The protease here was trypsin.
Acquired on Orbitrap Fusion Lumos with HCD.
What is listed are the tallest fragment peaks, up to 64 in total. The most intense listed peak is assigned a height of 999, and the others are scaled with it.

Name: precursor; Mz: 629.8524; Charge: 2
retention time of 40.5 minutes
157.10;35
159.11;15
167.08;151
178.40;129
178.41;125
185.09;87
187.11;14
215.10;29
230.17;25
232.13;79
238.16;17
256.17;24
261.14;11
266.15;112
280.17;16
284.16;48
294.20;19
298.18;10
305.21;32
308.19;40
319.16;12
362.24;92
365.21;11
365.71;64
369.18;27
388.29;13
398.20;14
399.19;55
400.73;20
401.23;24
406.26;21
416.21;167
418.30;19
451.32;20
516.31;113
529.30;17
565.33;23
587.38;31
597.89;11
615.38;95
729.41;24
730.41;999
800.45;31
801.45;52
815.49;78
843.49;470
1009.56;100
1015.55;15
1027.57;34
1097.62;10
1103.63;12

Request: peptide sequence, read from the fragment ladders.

Precursor m/z 629.8524 at 2+ works out to 1257.690 Da neutral mass.

y ladder from the C-terminus, baseline water + proton = 19.018:
y2 232.13: +213.11 = possibly G + R, or N + V
y3 319.16: +87.03 = S
y4 416.21: +97.05 = P
y5 529.30: +113.09 = L/I
Last y ion to whole peptide (MH+): 729.40 = a gap, left open

The b ladder begins at 1.007 (a proton) and is read from the N-terminus:
b1 362.24: +361.23 = G with the terminal +304.21
b3 516.31: +154.07 = possibly G + P
b4 615.38: +99.07 = V
b5 730.41: +115.03 = D
b6 843.49: +113.08 = L/I
b8 1027.57: +184.08 = possibly P + S
Gap between the last b ion and the whole peptide (MH+, less water): 213.12 = possibly G + R, or N + V

Partial sequence: (tmtpro)-G[154.07]VDLPS[213.11]. Each L may be isoleucine.

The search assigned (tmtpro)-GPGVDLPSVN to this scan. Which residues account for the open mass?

PG weighs 154.074, for the gap of 154.07.
VN weighs 213.111, for the gap of 213.11.
Whole peptide: calculated 1257.689 Da, measured 1257.690.

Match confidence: near certain
Explained peaks:
232.13  y2
319.16  y3
416.21  y4
529.30  y5
362.24  b1
516.31  b3
615.38  b4
730.41  b5
843.49  b6
1027.57  b8
215.10  y2-17
398.20  y4-18
399.19  y4-17
1009.56  b8-18
587.38  a4
815.49  a6
157.10  int GV
159.11  int SV-28
167.08  int PS-18
185.09  int PS
187.11  int SV
266.15  int PSV-18
280.17  int LPS-18
284.16  int PSV
298.18  int LPS
369.18  int PGVD
305.21  intact tag